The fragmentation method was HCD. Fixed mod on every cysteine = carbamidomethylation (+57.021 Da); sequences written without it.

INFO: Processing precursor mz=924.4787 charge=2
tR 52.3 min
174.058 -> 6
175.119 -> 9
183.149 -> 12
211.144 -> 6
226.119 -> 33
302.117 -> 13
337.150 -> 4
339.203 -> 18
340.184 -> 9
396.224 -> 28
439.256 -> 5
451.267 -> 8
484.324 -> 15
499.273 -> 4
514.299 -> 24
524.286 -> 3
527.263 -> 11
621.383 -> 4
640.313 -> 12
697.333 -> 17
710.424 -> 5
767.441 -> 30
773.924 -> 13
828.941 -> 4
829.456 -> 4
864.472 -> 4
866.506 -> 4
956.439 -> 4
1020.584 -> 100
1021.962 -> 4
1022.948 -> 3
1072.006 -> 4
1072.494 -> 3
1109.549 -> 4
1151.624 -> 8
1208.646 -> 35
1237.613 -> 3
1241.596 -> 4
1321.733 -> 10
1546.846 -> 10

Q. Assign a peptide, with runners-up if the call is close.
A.
1) (ac)-MQPQLGMPGVGPVPLER - very strong

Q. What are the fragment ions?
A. [(174.06, "b1"), (175.12, "y1"), (183.15, "PL-CO internal"), (211.14, "PL internal"), (226.12, "QP internal"), (302.12, "b2"), (339.20, "PQL internal"), (396.22, "PQLG internal"), (439.26, "VPLE internal"), (514.30, "y4"), (527.26, "PQLGM internal"), (640.31, "b5"), (697.33, "b6"), (710.42, "y6"), (767.44, "y7"), (773.92, "y15^2"), (828.94, "y16-H2O^2"), (866.51, "y8"), (1020.58, "y10"), (1151.62, "y11"), (1208.65, "y12"), (1321.73, "y13"), (1546.85, "y15")]
Probably mixed in: SAMPIEVMMNETAQQNMENHPVIR, 3+, precursor 924.10. Ions: y4 484.32, y5 621.38, y7 864.47, y9 1109.55, y10 1237.61